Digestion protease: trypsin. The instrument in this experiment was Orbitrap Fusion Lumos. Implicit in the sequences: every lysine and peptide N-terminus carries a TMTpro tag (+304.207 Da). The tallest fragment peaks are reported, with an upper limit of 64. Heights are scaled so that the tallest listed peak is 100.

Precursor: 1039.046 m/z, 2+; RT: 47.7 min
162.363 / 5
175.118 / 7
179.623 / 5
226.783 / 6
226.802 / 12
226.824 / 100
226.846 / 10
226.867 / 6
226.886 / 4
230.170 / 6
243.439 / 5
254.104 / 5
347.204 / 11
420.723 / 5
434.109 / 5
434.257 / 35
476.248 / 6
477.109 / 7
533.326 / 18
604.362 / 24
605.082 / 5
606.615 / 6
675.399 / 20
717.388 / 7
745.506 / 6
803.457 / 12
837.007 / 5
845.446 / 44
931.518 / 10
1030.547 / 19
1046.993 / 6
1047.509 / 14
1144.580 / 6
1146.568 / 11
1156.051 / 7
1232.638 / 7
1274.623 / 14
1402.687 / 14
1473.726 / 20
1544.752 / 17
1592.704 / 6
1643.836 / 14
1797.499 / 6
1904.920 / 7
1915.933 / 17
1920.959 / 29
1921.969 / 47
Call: EVAAQQVSDQQLETAR (near certain)
Modifications: only the fixed ones | Molecular formula: C80[13C]7H146N24[15N]2O32 | Explained intensity: 46% | Cleavages seen: 12 of 15 | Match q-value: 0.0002 | Measured neutral mass: 2076.077 Da
Marked peaks: 845.446 y7+, 434.257 b1+, 604.362 b3+, 1473.726 y13+, 675.399 b4+, 533.326 b2+, 1544.752 y14+, 1274.623 y11+, 1047.509 y9+, 1402.687 y12+, 1643.836 y15+, 803.457 b5+, 347.204 y3+, 1146.568 y10+, 931.518 b6+, 717.388 y6+, 175.118 y1+, 1232.638 b9+, 476.248 y4+